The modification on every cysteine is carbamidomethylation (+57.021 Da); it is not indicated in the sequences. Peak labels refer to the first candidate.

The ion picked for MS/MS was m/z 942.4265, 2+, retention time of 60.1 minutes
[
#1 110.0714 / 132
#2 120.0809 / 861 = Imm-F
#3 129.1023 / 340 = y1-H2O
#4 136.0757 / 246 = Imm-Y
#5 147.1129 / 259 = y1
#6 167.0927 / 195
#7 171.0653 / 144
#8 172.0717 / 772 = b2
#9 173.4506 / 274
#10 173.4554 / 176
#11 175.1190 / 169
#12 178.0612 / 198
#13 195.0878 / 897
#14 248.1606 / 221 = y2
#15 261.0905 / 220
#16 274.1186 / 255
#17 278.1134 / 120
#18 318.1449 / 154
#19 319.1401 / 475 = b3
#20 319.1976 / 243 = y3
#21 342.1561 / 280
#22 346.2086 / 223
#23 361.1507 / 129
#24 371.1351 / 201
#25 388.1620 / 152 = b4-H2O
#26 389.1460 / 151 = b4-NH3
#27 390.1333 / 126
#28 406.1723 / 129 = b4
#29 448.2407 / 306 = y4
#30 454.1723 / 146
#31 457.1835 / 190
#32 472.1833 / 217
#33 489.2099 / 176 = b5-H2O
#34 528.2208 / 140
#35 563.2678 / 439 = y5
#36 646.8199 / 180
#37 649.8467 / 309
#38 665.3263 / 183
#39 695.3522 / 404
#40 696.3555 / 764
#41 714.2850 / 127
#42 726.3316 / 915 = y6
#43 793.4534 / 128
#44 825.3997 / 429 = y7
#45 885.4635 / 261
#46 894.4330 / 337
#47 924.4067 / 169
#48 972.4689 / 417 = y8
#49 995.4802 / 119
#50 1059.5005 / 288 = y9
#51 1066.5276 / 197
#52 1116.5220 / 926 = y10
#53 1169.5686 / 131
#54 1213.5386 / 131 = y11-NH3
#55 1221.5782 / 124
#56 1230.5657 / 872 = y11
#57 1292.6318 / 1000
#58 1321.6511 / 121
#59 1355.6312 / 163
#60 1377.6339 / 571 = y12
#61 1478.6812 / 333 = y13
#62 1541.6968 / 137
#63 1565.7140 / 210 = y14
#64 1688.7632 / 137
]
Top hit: GNFSTFNGSFVYDEATK (firm, 99%)
Formula: C85H118N20O29
Precursor error: +0.6 ppm
From protein: YceI family protein (SMUL_2912, A0AA86DZ99)
Location: 45-61
Neutral mass: 1882.838 Da
Residues whose order the peaks leave open: G1-N2

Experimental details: The study's record names Sulfurospirillum multivorans and Sulfurospirillum cavolei NBRC 109482. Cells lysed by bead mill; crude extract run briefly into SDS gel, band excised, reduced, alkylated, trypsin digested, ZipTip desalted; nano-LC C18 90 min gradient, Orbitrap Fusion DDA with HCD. The sample: material: cells; extract: crude extract, short SDS gel cleanup. Protein digestion was performed with trypsin. Mass spectrometer Orbitrap Fusion, fragmentation HCD.